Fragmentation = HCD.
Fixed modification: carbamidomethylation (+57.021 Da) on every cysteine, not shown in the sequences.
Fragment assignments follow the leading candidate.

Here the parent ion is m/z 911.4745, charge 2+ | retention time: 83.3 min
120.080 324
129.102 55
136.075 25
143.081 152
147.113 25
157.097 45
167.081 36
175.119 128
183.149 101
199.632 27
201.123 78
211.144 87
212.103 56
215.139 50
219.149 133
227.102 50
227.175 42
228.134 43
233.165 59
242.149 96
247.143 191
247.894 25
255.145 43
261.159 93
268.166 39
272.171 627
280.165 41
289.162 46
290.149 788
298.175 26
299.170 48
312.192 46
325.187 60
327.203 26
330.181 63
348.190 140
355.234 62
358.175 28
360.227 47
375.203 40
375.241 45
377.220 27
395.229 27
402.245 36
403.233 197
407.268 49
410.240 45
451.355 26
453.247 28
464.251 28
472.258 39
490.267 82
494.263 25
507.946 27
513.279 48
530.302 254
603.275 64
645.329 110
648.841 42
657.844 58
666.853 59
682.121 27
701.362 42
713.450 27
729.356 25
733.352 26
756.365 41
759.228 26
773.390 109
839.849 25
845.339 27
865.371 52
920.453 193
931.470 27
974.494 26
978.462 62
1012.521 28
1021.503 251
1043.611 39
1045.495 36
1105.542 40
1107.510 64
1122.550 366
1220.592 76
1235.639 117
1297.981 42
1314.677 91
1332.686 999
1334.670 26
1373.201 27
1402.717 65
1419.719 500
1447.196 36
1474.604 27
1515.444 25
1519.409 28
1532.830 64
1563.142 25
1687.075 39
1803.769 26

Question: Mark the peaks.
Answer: 175.12 [y1+ +R], 289.16 [y2+ +N], 402.25 [y3+ +L], 530.30 [y4+ +Q], 645.33 [y5+ +D], 773.39 [y6+ +Q], 920.45 [y7+ +F], 1021.50 [y8+ +T], 1122.55 [y9+ +T], 1235.64 [y10+ +L], 1332.69 [y11+ +P], 666.85 [y11++], 1419.72 [y12+ +S], 143.08 [b1+ +[+43.0058]-V], 290.15 [b2+ +F], 403.23 [b3+ +L], 490.27 [b4+ +S], 513.28 [y4-NH3+], 756.37 [y6-NH3+], 1314.68 [y11-H2O+], 657.84 [y11-H2O++], 701.36 [y12-H2O++], 472.26 [b4-H2O+], 375.24 [a3+], 183.15 [internal-PL-CO], 201.12 [internal-LS], 211.14 [internal-PL], 215.14 [internal-LT], 228.13 [internal-LN], 233.17 [internal-FL-CO], 242.15 [internal-QL], 261.16 [internal-FL], 280.17 [internal-LSP-H2O], 298.18 [internal-LSP], 312.19 [internal-PLT], 330.18 [internal-FLS-H2O], 348.19 [internal-FLS], 120.08 [immonium F]

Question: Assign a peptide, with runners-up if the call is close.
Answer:
- [+43.0058]-VFLSPLTTFQDQLNR | confident, 99%

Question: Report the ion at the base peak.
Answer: The m/z 1332.686 peak is y11+, meaning the last 11 residues (PLTTFQDQLNR), charge 1+.